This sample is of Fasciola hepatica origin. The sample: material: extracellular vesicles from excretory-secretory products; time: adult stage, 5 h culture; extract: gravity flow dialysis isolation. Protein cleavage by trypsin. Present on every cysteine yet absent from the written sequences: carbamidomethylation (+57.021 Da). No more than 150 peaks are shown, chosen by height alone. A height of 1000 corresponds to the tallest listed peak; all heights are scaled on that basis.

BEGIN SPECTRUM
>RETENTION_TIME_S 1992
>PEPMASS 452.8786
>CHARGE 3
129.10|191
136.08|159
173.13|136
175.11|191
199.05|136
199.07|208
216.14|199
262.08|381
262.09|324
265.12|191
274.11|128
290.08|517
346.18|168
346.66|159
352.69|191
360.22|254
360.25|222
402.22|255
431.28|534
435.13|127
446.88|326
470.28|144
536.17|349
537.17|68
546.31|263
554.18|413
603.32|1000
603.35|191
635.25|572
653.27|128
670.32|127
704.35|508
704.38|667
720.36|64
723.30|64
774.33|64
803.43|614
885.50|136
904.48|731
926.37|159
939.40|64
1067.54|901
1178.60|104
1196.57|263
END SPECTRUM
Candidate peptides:
* CEYTVTGDAGKR | 99%
Modified residues: only the fixed ones
Calculated mass: 1355.6140 Da
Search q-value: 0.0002
Precursor neutral mass: 1355.614 Da
Assigned peaks: 603.32 (y(6)) | 1067.54 (y(10)) | 904.48 (y(9)) | 704.38 (y(7)) | 803.43 (y(8)) | 635.25 (b(5)-H2O) | 431.28 (y(4)) | 290.08 (b(2)) | 554.18 (b(4)) | 536.17 (b(4)-H2O) | 446.88 (precursor-H2O+++) | 262.09 (a(2)) | 546.31 (y(5)) | 1196.57 (y(11)) | 402.22 (y(8)++) | 216.14 (y(4)++) | 265.12 (YT internal) | 352.69 (y(7)++) | 136.08 (Y immonium) | 926.37 (b(8)) | 274.11 (TGD internal) | 653.27 (b(5)) | 435.13 (b(3)-H2O) | 1178.60 (y(11)-H2O) | 537.17 (b(4)-H2O isotope)